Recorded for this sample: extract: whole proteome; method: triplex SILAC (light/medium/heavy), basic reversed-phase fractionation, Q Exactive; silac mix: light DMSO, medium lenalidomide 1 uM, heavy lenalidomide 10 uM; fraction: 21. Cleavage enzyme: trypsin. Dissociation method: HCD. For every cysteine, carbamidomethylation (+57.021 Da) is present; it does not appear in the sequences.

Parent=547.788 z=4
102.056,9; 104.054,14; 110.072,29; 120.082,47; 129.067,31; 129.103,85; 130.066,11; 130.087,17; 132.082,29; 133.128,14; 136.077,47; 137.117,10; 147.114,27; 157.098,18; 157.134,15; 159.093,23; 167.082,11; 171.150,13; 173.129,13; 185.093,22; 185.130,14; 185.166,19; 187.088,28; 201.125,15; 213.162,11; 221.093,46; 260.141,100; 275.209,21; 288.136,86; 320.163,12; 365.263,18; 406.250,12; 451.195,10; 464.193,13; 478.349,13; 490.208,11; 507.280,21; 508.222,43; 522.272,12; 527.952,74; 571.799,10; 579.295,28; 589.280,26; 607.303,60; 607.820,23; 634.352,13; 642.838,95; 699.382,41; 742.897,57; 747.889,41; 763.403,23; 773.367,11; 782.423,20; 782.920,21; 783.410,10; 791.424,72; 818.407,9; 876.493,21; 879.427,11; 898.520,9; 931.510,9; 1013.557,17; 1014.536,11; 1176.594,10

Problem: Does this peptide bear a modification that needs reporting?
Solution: None.

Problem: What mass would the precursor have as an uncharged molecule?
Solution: Neutral mass = 4 × (m/z − 1.00728) = 2187.123 Da.

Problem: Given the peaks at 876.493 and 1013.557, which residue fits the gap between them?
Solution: Here the gap is 137.064, a match for histidine (H) with its residue mass of 137.059.

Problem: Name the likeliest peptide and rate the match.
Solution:
#1 TWYGVPSLAAEHLEEVMKK	high, 99%

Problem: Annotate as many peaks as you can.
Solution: {"a2": 260.14, "y11^2": 642.84, "b2": 288.14, "y1-18": 129.10, "y14^3": 527.95, "y14^2": 791.42, "y13^2": 742.90, "imm. Y": 136.08, "YG internal": 221.09, "b4": 508.22, "y12^2": 699.38, "imm. H": 110.07, "y1": 147.11, "b5-18": 589.28, "imm. W": 159.09, "y6": 763.40, "PS internal": 185.09, "y14-18^2 iso1": 782.92, "y8^2": 507.28, "y7": 876.49, "y2": 275.21, "y14-18^2": 782.42, "GV internal": 157.10, "y1-17": 130.09, "y8": 1013.56, "LA-28 internal": 157.13, "SL internal": 201.13, "LA internal": 185.13, "imm. M": 104.05, "SL-28 internal": 173.13, "y3": 406.25, "YGV internal": 320.16, "b4-18": 490.21, "PS-18 internal": 167.08, "b7-18": 773.37, "b3": 451.20, "y9^2": 571.80, "imm. E": 102.06}

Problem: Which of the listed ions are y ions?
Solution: y1, y2, y3, y6, y7, y8, y9, y11, y12, y13 and y14.

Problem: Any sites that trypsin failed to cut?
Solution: Yes; the enzyme missed 1, after K18.

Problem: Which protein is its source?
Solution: Lysine-specific demethylase 5C (KDM5C, P41229), residues 533 to 551.

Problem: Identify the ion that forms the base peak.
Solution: Assignment for m/z 260.141: a2, i.e. the first 2 residues (TW), charge 1+, minus CO.